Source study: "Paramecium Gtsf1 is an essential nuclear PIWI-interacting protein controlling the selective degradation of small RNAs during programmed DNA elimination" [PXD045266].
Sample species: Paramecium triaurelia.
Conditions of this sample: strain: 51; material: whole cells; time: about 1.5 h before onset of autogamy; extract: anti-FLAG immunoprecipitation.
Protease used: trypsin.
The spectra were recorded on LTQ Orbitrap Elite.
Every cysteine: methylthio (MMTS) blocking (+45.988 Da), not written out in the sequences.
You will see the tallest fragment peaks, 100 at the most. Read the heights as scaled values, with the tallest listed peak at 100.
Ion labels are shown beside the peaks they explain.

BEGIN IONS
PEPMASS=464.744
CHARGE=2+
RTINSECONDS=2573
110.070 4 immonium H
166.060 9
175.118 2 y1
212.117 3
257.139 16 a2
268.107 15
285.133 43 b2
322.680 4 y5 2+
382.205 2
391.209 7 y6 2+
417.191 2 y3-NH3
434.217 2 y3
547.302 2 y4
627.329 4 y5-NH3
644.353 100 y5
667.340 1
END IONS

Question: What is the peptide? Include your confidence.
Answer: FHPIMQR
Estimated probability: 99%

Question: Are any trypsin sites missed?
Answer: No, none.

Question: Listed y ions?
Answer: y1, y3, y4, y5 and y6.